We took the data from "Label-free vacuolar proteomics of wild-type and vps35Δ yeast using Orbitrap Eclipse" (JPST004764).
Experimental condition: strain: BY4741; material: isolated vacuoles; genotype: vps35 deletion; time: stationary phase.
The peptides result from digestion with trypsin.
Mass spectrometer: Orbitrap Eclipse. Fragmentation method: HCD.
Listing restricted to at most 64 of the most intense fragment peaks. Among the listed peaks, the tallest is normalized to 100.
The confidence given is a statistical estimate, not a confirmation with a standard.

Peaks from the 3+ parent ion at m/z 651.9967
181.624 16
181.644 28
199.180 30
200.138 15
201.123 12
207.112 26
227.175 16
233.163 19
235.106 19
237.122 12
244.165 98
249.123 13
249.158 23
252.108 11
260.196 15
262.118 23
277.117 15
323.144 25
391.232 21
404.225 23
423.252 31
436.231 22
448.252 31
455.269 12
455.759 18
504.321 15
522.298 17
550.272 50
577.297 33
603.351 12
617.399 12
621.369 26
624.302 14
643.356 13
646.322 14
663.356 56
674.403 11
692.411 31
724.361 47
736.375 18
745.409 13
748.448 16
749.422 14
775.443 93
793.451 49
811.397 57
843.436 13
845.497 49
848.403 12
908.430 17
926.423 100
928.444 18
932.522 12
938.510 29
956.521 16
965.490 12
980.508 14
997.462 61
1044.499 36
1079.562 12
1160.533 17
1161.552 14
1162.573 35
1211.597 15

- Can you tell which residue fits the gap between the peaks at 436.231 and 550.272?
  Observed difference: 114.041. Matching residue: asparagine (N). Residue mass: 114.043.

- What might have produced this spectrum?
  1. NHALNLEDDSPMILMIK, probability 99%

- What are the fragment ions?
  {"y(2)": 260.196, "y(3)": 391.232, "y(4)": 504.321, "y(5)": 617.399, "y(6)": 748.448, "y(7)": 845.497, "y(7)(2+)": 423.252, "y(8)": 932.522, "y(10)": 1162.573, "y(11)(2+)": 646.322, "b(2)": 252.108, "b(3)": 323.144, "b(4)": 436.231, "b(5)": 550.272, "b(6)": 663.356, "y(15)-NH3(2+)": 843.436, "int(PMIL)": 455.269}

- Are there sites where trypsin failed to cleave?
  It has none.

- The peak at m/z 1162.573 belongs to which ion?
  m/z 1162.573 = y(10); the last 10 residues (DDSPMILMIK), charge 1+.